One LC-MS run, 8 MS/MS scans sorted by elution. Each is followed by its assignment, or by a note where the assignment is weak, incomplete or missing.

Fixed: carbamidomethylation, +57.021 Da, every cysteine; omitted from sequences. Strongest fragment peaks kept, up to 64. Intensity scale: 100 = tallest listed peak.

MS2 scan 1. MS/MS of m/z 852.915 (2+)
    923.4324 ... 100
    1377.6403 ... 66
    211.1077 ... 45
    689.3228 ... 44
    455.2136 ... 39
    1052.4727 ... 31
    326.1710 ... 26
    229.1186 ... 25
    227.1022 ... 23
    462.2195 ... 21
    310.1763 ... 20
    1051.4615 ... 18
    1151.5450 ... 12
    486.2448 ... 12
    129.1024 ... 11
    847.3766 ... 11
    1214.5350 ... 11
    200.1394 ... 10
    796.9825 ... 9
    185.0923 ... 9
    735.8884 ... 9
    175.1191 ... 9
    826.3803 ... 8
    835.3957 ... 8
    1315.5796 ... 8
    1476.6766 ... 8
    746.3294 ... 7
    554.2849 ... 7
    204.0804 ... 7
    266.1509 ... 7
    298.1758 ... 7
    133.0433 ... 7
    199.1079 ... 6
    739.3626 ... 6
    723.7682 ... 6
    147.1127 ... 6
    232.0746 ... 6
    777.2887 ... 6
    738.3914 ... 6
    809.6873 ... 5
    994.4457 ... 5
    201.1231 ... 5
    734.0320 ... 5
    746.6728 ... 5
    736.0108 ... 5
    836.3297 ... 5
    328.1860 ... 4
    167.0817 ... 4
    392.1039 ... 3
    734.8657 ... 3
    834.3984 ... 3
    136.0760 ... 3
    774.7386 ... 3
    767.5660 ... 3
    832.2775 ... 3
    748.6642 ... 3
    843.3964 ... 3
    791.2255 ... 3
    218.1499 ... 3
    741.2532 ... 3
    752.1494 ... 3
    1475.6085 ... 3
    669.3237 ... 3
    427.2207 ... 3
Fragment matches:
923.43	y8
1377.64	y12
211.11	b2-H2O
689.32	y12(2+)
455.21	internal-PEVE
1052.47	y9
326.17	internal-VPE
229.12	b2
227.10	internal-PE
462.22	y8(2+)
310.18	b3-H2O
1151.55	y10
486.24	y4
175.12	y1
826.38	y7
554.28	b5
298.18	internal-TVP
199.11	internal-PE-CO
201.12	a2
328.19	b3
427.22	internal-TVPE
Rank 1: (+26.02)-TTVPEVEPPQDSHSR (very likely)
PTMs: an acetaldehyde adduct on the N-terminus
Intensity explained: 67%
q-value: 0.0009
Protein's organism: Homo sapiens

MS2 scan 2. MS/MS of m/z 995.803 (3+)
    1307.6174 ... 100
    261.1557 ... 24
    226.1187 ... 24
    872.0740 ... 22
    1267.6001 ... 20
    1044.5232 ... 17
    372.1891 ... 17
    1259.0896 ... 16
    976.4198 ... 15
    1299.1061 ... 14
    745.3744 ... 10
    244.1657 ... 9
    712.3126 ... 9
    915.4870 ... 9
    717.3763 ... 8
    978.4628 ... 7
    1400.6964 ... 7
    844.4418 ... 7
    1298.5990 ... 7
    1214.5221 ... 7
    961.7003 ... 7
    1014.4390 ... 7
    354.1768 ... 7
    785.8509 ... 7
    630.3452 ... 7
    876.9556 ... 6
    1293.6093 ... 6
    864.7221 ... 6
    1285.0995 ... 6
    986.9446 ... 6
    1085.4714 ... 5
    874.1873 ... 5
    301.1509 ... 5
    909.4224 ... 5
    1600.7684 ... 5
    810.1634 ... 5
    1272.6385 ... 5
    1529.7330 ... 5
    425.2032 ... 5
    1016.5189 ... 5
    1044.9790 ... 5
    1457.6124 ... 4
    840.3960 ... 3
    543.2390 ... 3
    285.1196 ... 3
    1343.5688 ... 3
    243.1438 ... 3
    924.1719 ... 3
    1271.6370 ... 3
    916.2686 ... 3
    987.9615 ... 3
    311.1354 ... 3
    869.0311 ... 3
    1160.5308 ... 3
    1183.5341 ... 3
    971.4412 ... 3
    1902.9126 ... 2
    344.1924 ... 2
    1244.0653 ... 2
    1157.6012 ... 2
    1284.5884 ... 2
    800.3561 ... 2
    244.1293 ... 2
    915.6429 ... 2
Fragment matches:
1307.62	y24(2+)
226.12	b3-H2O
1044.52	y9
372.19	b4
1259.09	y23(2+)
1299.11	y24-NH3(2+)
745.37	y6
244.17	y2
915.49	y8
1400.70	y12
844.44	y7
1298.60	y24-H2O(2+)
354.18	b4-H2O
630.35	y5
301.15	internal-TAQ
1600.77	y14
1529.73	y13
425.20	internal-PPTE
1044.98	y19(2+)
1271.64	y11
1902.91	y17
344.19	a4
1157.60	y10
244.13	b3
Rank 1: ATAQPPTETGESSQAEENIEAVDET(+27.99)KPK (very likely)
PTMs: formylation on T25
Intensity explained: 54%
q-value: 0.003
Protein's organism: Homo sapiens

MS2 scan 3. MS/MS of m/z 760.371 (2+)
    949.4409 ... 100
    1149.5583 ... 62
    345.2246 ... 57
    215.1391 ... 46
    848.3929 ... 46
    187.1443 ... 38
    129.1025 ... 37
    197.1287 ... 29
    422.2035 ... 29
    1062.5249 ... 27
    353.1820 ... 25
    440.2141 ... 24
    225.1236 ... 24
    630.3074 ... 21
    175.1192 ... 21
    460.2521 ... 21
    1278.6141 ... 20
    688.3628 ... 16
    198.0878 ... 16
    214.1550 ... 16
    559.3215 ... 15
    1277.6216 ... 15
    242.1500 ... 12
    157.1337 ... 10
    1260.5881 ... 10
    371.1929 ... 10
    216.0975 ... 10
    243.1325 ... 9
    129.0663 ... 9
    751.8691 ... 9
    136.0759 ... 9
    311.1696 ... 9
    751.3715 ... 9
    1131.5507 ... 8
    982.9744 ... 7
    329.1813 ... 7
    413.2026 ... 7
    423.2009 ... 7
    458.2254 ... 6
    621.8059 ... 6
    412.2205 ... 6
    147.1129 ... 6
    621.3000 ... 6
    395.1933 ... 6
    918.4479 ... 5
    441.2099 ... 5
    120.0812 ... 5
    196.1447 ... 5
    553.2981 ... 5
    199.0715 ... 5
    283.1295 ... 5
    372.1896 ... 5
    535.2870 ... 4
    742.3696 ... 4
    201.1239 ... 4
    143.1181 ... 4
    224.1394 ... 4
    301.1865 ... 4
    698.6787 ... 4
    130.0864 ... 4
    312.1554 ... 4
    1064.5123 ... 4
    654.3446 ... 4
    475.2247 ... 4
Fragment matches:
949.44	y8
1149.56	y10
345.22	y3
215.14	a2
848.39	y7
1062.52	y9
353.18	b3-H2O
440.21	b4-H2O
225.12	b2-H2O
630.31	y11-H2O(2+)
175.12	y1
460.25	y4
1278.61	y11 iso1
688.36	y6
198.09	internal-QS-H2O
214.16	internal-IQ-CO
559.32	y5
1277.62	y11
242.15	internal-IQ
1260.59	y11-NH3
371.19	b3
216.10	internal-QS
243.13	b2
751.87	precursor-NH3(2+)
311.17	internal-IQS-H2O
751.37	precursor-H2O(2+)
1131.55	y10-H2O
329.18	internal-IQS
458.23	b4
553.30	b5-H2O
201.12	internal-SL
654.34	b6-H2O
475.22	y8(2+)
Rank 1: Q(+0.98)IQSLTCEVDGLR (toss-up); QIQ(+0.98)SLTCEVDGLR (long shot)
The peaks do not settle the modification site.

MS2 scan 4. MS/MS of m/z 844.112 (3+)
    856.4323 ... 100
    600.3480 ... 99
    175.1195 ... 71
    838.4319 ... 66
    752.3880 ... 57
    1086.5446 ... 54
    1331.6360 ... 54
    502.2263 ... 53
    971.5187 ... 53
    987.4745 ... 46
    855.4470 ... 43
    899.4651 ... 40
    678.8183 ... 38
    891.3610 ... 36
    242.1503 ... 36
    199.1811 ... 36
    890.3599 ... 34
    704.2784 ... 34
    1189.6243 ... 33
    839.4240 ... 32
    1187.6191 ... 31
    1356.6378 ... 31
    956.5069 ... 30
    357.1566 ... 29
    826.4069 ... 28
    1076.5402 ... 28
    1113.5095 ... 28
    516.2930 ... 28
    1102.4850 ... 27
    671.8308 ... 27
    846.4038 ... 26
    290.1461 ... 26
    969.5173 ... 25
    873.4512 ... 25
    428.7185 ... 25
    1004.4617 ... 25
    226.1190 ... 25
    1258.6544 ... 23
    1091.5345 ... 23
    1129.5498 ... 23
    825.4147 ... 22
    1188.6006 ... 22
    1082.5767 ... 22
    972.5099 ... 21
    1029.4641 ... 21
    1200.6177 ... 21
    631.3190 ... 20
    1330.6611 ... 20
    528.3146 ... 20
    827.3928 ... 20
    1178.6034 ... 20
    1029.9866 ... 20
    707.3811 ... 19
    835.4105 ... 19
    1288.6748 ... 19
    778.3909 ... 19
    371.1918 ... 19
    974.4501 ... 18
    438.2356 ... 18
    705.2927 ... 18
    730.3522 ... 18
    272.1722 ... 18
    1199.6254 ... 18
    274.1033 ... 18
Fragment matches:
600.35	y11(2+)
175.12	y1
838.43	precursor-NH3(3+)
1331.64	b11
899.47	b16-H2O(2+)
1187.62	y21(2+)
1178.60	b21(2+)
1029.99	b18(2+)
707.38	y13(2+)
371.19	internal-Q(+0.98)IQ
Rank 1: RQ(+0.98)IQSLTCEVDGLRGTNEALLR (long shot); RQIQ(+0.98)SLTCEVDGLRGTNEALLR (long shot)
The peaks do not settle the modification site.

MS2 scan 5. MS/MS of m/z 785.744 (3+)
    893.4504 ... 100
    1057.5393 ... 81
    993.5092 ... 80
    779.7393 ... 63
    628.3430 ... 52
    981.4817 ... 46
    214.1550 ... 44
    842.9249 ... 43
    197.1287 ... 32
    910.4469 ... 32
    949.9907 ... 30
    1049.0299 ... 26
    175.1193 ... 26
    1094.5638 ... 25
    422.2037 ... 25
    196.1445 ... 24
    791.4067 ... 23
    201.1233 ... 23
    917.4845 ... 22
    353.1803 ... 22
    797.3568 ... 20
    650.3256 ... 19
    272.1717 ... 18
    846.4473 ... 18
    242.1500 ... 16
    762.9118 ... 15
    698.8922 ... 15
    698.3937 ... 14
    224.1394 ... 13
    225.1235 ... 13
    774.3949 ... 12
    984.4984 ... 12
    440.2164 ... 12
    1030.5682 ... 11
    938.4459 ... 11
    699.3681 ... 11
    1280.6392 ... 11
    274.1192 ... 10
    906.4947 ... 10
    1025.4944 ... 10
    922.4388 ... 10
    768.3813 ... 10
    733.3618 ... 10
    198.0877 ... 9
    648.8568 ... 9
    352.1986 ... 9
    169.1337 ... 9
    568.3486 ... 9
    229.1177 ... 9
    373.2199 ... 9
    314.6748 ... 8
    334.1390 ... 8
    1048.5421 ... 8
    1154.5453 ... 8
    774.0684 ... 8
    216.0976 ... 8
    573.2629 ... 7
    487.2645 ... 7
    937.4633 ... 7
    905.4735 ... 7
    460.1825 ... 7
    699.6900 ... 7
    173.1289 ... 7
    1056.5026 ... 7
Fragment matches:
893.45	y16(2+)
1057.54	y19(2+)
993.51	y18(2+)
779.74	precursor-H2O(3+)
214.16	a2
842.92	y15(2+)
949.99	y17(2+)
1049.03	y19-NH3(2+)
175.12	y1
201.12	internal-SL
353.18	b3-NH3
242.15	b2
762.91	y14(2+)
698.89	y13(2+) iso1
698.39	y13(2+)
224.14	b2-H2O
225.12	b2-NH3
984.50	y18-H2O(2+)
440.22	b4-NH3
733.36	b13-NH3(2+)
198.09	internal-QS-H2O
648.86	y12(2+)
352.20	b3-H2O
229.12	internal-EV
1048.54	y19-H2O(2+)
216.10	internal-QS
173.13	internal-SL-CO
Rank 1: QIQSLTCEVD(-18.01)GLRGTNEALLR (long shot); QIQSLTCEVDGLRGTNE(-18.01)ALLR (long shot); QIQSLTCEVDGLRGT(-18.01)NEALLR (long shot)
The peaks do not settle the modification site.

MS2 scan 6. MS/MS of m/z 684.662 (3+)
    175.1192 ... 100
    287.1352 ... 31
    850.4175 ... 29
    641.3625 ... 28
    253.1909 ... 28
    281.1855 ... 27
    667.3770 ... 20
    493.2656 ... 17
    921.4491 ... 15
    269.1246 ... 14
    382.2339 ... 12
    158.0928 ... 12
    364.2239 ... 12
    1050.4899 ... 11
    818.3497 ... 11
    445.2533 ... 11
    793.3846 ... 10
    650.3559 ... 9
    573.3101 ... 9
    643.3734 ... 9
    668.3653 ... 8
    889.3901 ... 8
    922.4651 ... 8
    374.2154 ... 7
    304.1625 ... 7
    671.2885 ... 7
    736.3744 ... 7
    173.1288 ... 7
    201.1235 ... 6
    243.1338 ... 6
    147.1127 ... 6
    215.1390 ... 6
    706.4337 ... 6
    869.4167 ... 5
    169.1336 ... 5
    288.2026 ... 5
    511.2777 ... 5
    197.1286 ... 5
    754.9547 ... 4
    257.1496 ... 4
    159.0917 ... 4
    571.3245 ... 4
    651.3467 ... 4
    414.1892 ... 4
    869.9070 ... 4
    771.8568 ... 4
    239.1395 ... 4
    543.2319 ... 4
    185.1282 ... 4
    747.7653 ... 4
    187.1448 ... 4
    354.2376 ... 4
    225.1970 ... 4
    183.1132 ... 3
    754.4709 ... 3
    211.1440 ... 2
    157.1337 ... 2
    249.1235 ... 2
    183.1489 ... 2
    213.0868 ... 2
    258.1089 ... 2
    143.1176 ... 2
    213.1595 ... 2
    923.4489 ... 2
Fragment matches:
175.12	y1
850.42	y9
921.45	y10
158.09	y1-NH3
1050.49	y11
818.35	b6
445.25	y5
793.38	y8
573.31	y6
889.39	b7
374.22	y4
671.29	b5
736.37	y7
243.13	internal-LE
215.14	internal-LE-CO
257.15	a2
414.19	b3
543.23	b4
185.13	internal-AL
157.13	internal-AL-CO
258.11	internal-EQ
Rank 1: (+42.01)-ELEEQFALEAGGYQAGAAR (likely)

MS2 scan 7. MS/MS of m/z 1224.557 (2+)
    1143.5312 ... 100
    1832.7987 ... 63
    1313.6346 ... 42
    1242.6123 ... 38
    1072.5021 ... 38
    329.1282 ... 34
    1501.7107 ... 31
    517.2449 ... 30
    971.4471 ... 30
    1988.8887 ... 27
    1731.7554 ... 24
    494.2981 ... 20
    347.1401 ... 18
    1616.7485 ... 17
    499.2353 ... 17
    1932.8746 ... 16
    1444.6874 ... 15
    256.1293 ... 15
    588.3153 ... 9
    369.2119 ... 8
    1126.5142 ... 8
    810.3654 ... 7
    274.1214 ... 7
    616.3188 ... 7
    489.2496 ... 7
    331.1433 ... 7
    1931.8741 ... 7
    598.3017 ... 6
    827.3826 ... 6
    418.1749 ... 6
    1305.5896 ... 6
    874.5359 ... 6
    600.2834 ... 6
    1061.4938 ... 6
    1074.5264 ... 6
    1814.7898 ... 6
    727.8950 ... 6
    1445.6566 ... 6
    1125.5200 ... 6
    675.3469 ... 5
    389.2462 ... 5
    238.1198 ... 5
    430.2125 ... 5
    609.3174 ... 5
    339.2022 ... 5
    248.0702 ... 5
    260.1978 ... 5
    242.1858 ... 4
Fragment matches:
1143.53	y10
1832.80	y17
1313.63	y12
1242.61	y11
1072.50	y9
329.13	b3-H2O
1501.71	y14
517.24	b5
971.45	y8
1988.89	y19
1731.76	y16
494.30	y4
347.14	b3
1616.75	y15
499.24	b5-H2O
1444.69	y13
588.32	a6
1126.51	y10-NH3
810.37	y6-NH3
274.12	internal-CL
616.32	b6
489.25	a5
331.14	internal-CLG
1931.87	y18
598.30	b6-H2O
827.38	y6
418.17	internal-SCLG
1305.59	b13
1814.79	y17-H2O
1125.52	y10-H2O
430.21	internal-CLGV
609.32	y5
248.07	internal-SC
260.20	y2
242.19	y2-H2O
Rank 1: VSCLGVTDDGMAVATGSW(+31.99)DSFLK (very likely)
PTMs: dioxidation on W18
Intensity explained: 87%
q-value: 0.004

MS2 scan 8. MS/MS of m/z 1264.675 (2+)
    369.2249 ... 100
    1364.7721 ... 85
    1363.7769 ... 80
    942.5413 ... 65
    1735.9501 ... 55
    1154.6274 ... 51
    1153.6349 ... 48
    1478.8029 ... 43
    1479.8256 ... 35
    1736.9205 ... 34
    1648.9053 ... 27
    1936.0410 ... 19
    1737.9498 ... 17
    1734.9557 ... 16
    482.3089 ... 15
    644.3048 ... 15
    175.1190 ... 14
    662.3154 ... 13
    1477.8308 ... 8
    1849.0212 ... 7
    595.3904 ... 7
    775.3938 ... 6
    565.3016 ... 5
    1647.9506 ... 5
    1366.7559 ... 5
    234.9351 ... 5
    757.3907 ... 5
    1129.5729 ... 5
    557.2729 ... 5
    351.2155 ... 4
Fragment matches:
369.22	y3
1364.77	y12 iso1
1363.78	y12
942.54	y8
1735.95	y16
1153.63	y10
1478.80	y13
1648.91	y15
1936.04	y18
482.31	y4
175.12	y1
662.32	b7-H2O
1849.02	y17
595.39	y5
775.39	b8-H2O
351.22	y3-H2O
Rank 1: FSTSGLSISGLN(+0.98)PLPNPSYLLPPR (likely); FSTSGLSISGLNPLPN(+0.98)PSYLLPPR (long shot)
The peaks do not settle the modification site.
Protein's organism: Homo sapiens

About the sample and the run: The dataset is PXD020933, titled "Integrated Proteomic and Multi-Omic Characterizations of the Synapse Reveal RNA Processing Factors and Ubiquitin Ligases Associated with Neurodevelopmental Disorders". Species in the dataset: Homo sapiens and Mus musculus. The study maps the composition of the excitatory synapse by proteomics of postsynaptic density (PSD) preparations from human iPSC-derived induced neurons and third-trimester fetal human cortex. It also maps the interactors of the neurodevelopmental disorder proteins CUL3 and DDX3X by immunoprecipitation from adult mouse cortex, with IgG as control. Sample details: strain: hiPSC-derived induced neurons; material: induced neurons; time: 3 weeks; extract: postsynaptic density fraction. The peptides result from digestion with trypsin. The instrument in this experiment was Q Exactive; ions were fragmented by HCD.